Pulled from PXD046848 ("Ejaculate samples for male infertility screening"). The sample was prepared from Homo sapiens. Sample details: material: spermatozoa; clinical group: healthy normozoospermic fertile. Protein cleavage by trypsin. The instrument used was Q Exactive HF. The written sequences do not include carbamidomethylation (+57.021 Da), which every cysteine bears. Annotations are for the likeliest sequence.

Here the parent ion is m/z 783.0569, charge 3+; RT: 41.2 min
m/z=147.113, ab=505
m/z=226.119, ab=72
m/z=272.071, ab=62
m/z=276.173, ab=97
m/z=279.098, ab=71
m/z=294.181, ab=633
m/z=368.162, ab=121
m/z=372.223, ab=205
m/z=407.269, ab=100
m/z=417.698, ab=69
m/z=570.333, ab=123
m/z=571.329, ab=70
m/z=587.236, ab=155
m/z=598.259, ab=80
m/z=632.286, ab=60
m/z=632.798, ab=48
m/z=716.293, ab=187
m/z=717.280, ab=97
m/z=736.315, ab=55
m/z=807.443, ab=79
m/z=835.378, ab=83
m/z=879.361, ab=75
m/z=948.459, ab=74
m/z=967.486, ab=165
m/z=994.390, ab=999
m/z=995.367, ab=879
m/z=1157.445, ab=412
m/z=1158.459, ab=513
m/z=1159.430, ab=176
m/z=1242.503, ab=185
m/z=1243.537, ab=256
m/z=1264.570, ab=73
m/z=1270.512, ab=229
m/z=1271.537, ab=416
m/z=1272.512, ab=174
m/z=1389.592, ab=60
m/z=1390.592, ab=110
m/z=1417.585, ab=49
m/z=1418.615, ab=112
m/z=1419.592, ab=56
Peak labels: 147.113 = y1; 372.223 = y3; 967.486 = y8; 368.162 = b6-H2O²⁺; 835.378 = b7-NH3; 598.259 = b5-H2O; 807.443 = y7; 948.459 = b8-NH3; 1264.570 = b11-NH3; 417.698 = b7-H2O²⁺; 272.071 = b2-NH3; 632.286 = b11-H2O²⁺; 736.315 = b6-NH3
Possible peptides:
1. QCVDLHVISNDVCAQVHPQK (prob. 0.60)